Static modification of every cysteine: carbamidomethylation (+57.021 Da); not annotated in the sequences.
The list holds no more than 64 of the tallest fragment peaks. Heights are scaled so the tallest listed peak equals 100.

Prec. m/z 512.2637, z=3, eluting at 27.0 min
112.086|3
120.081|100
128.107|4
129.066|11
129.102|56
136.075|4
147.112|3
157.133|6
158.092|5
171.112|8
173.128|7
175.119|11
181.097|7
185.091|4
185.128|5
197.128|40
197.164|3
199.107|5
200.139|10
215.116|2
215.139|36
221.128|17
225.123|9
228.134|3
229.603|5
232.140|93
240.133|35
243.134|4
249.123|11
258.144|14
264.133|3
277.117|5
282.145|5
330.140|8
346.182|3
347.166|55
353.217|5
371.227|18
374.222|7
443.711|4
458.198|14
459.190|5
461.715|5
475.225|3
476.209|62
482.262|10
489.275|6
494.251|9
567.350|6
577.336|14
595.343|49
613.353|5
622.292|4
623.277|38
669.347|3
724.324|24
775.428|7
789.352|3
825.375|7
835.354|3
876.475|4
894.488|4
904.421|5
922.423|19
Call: EIEKIPTTFEN(deam)GR
ID confidence: 0.98
Molecular formula: C67H107N17O24 | Monoisotopic mass: 1533.7675 Da | Precursor error: +1.2 ppm | Bonds covered: 9 of 12 | From protein: Apolipoprotein D (APOD, P05090) | Taxon: Homo sapiens | Order not fixed by the main ion series: E1-I2, E3-I5
Interpreted peaks:
120.081,F immonium
232.140,y2
476.209,y4
347.166,y3
595.343,b5-H2O
623.277,y5
215.139,a2
240.133,EK-H2O internal
724.324,y6
922.423,y8
371.227,IEK internal
221.128,TF-CO internal
258.144,EK internal
458.198,y4-H2O
249.123,TF internal
175.119,y1
482.262,b4-H2O
225.123,b2-H2O
171.112,PT-CO internal
330.140,y3-NH3
825.375,y7
181.097,PT-H2O internal
158.092,y1-NH3
613.353,b5
353.217,IEK-H2O internal
277.117,FE internal
229.603,y4-H2O(2+)
904.421,y8-H2O
199.107,PT internal
461.715,y8(2+)
243.134,b2
894.488,b8-H2O
112.086,R-NH3 immonium
215.116,y2-NH3

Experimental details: Sample organism: Homo sapiens. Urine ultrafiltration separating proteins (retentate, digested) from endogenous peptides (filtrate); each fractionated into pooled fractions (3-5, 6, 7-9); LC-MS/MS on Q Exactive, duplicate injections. Sample details: material: urine; clinical group: healthy; extract: protein fraction (ultrafiltration retentate, digested); fraction: fraction 6; method: LC-MS/MS, Q Exactive. Method used for fragmentation: HCD.